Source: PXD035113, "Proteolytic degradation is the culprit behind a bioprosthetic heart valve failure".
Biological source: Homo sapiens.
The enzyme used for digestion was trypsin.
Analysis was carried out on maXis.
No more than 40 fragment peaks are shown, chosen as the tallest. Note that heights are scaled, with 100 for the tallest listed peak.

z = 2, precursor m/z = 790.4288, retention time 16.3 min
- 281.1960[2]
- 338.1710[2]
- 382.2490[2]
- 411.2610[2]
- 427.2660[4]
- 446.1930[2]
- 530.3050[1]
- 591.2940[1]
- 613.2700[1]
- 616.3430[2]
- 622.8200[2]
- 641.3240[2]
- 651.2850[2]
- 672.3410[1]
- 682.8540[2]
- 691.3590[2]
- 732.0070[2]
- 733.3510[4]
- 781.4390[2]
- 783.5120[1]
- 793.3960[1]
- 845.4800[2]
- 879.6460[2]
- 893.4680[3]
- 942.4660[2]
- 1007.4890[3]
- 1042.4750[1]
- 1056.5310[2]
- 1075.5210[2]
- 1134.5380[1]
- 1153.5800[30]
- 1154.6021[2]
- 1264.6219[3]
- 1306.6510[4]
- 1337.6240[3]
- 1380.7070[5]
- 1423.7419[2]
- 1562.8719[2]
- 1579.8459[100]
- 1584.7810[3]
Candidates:
1) AKVQPYLDDFQKK | fairly confident
PTMs: none
Molecular formula: C73H114N18O21
Calculated monoisotopic mass: 1578.8406 Da
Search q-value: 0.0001
Peak labels: 281.20 [b3-H2O]; 427.27 [b4]; 641.32 [y10++]; 893.47 [y7]; 1056.53 [y8]; 1153.58 [y9]; 1264.62 [y10-NH3]; 1380.71 [y11]; 1579.85 [precursor]